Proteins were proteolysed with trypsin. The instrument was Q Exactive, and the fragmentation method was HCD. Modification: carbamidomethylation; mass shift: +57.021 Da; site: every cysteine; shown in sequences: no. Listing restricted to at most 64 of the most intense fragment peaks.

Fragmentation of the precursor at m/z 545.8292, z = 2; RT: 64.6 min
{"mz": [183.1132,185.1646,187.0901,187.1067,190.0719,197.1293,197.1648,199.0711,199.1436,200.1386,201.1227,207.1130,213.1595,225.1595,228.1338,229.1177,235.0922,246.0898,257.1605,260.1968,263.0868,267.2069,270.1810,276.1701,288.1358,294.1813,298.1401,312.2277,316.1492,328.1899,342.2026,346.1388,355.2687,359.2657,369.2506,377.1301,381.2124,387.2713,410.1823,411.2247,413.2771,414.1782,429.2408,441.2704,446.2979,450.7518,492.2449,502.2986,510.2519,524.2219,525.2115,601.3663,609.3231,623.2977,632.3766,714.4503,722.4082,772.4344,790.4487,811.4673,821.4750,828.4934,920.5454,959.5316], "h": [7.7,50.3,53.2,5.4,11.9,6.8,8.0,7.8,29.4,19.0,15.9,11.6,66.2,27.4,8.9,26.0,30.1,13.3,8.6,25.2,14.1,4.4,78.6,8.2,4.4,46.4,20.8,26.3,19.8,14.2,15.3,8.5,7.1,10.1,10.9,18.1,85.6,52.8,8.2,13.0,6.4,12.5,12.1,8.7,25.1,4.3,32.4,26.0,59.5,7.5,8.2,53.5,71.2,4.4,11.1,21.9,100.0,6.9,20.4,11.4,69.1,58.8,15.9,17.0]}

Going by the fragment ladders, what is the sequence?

The precursor m/z of 545.8292 at charge 2+ translates to a neutral mass of 1089.644 Da.

Stepping through the y ions from the C-terminus, beginning from water plus a proton (19.018):
y2 294.1813: +275.1635 = a gap (could be F + K, in either order)
y3 381.2124: +87.0311 = S
y4 510.2519: +129.0395 = E
y5 609.3231: +99.0712 = V
y6 722.4082: +113.0851 = L/I
y7 821.4750: +99.0668 = V
y8 920.5454: +99.0704 = V
From: last y ion; to: whole peptide (MH+); difference: 170.11 = a gap (could be A + V, or G + L/I, in either order)

The b-ion series, read from the N-terminus, with a start of 1.007 (one proton):
b? 270.1810: +269.1737 = a gap (could be L/I + R, in either order)
b? 369.2506: +99.0696 = V

Reading, N- to C-terminus: [170.11 Da]VVLVES[275.1635 Da] (unresolved stretches are given as masses). Read L as L or I.

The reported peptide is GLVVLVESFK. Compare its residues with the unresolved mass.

170.11 = GL (calculated 170.106)
275.1635 = FK (calculated 275.163)
The peptide's calculated mass is 1089.643 Da.

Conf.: 99%
Explained peaks: y6 722.4082 | y3 381.2124 | b3 270.1810 | y5 609.3231 | y7 821.4750 | y4 510.2519 | y2 294.1813 | y4-H2O 492.2449 | LVV internal 312.2277 | VES-H2O internal 298.1401 | VES internal 316.1492 | y8 920.5454 | LVE internal 342.2026 | b4 369.2506 | VLVE internal 441.2704 | y2-H2O 276.1701
Further peaks fit a co-eluting peptide: MMNIVDLVR, 2+, precursor 545.79. Ions: b2 263.0868 | b3 377.1301 | y3 387.2713 | y4 502.2986 | y5 601.3663 | y6 714.4503 | y7 828.4934 | y8 959.5316